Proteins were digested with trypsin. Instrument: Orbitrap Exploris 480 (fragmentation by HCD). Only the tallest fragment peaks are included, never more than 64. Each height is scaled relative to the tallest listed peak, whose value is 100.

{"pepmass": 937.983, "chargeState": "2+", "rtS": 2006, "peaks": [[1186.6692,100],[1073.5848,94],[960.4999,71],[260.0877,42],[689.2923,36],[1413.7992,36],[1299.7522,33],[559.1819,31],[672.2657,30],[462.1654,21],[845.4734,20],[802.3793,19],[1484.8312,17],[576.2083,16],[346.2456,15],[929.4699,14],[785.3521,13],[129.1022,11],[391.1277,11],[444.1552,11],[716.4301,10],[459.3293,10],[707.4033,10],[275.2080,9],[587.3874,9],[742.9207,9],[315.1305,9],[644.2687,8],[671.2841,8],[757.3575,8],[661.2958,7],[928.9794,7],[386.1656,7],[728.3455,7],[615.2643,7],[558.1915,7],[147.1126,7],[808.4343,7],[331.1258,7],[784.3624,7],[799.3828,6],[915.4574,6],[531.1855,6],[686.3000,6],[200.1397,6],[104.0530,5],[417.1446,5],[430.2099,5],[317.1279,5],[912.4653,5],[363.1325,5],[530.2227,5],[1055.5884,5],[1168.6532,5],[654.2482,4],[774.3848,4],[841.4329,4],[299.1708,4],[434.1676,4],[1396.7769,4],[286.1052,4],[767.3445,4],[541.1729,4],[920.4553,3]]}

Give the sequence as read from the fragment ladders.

For the precursor at m/z 937.983 in charge state 2+, the neutral mass is 1873.951 Da.

y ladder from the C-terminus, baseline water + proton = 19.018:
y1 147.1126: +128.0948 = K
y2 275.2080: +128.0954 = K
y3 346.2456: +71.0376 = A
y4 459.3293: +113.0837 = L/I
y5 587.3874: +128.0581 = Q
y6 716.4301: +129.0427 = E
y7 845.4734: +129.0433 = E
y8 960.4999: +115.0265 = D
y9 1073.5848: +113.0849 = L/I
y10 1186.6692: +113.0844 = L/I
y11 1299.7522: +113.0830 = L/I
y12 1413.7992: +114.0470 = N
y13 1484.8312: +71.0320 = A
End of the y ladder to MH+: 390.13 = a gap, left open

In the b series, reading runs from the N-terminus and begins at a proton (1.007):
b(n) 260.0877: +259.0804 = possibly M + Q
b(n) 391.1277: +131.0400 = M
b(n) 462.1654: +71.0377 = A
b(n) 576.2083: +114.0429 = N
b(n) 689.2923: +113.0840 = L/I
b(n) 802.3793: +113.0870 = L/I
b(n) 915.4574: +113.0781 = L/I

What the steps support is <259.0804>MANLLLDEEQLAKK; they leave the rest open. I and L are not distinguished.

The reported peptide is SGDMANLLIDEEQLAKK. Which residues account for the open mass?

SGD accounts for the 259.0804 gap (calc. 259.080).
Whole peptide: calculated 1873.946 Da, measured 1873.951.

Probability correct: 0.99
Peak labels: 104.0530 is M immonium | 129.1022 is y1-18 | 147.1126 is y1 | 200.1397 is int. AK | 260.0877 is b3 | 275.2080 is y2 | 299.1708 is int. ANL | 317.1279 is int. MAN | 346.2456 is y3 | 363.1325 is a4 | 391.1277 is b4 | 430.2099 is int. MANL | 434.1676 is a5 | 444.1552 is b5-18 | 459.3293 is y4 | 462.1654 is b5 | 559.1819 is b6-17 | 576.2083 is b6 | 587.3874 is y5 | 661.2958 is a7 | 671.2841 is b7-18 | 672.2657 is b7-17 | 689.2923 is b7 | 707.4033 is y12^2 | 716.4301 is y6 | 742.9207 is y13^2 | 774.3848 is a8 | 784.3624 is b8-18 | 785.3521 is b8-17 | 802.3793 is b8 | 808.4343 is y14^2 | 845.4734 is y7 | 915.4574 is b9 | 928.9794 is precursor-18^2 | 929.4699 is precursor-17^2 | 960.4999 is y8 | 1073.5848 is y9 | 1168.6532 is y10-18 | 1186.6692 is y10 | 1299.7522 is y11 | 1396.7769 is y12-17 | 1413.7992 is y12 | 1484.8312 is y13